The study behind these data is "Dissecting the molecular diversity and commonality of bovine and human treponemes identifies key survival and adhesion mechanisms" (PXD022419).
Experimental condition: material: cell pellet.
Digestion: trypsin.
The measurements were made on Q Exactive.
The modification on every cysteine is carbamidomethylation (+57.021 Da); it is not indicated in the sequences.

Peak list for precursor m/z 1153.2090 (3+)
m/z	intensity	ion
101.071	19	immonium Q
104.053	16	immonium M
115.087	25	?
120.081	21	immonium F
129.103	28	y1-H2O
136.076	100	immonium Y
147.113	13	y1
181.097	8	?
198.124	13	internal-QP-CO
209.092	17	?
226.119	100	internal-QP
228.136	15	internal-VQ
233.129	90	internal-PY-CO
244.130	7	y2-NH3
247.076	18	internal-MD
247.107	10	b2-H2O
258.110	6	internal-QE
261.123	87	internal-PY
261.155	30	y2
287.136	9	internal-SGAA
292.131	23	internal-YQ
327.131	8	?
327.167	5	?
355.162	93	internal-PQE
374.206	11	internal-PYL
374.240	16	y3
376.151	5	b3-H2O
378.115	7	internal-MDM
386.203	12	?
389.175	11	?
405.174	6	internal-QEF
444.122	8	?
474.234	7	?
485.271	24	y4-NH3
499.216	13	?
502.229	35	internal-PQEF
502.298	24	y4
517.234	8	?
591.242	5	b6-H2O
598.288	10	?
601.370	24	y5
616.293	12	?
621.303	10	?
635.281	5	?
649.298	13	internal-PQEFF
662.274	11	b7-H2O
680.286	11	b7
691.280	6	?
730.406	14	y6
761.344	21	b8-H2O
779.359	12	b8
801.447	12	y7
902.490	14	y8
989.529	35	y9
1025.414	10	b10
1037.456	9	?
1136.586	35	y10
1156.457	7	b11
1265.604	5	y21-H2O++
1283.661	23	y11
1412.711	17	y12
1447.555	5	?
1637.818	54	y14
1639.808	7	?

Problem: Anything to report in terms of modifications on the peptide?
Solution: No reportable modification.

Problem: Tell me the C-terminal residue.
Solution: Lysine [K].

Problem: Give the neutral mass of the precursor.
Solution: 3456.605 Da = 3 × (m/z − 1.00728).

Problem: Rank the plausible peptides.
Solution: YTESGAAVMDMYQPYLPQEFFSTAEVQLNK
How sure: 0.99

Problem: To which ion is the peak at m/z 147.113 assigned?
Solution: m/z 147.113 is labelled y1, which refers to the last residue (K), charge 1+.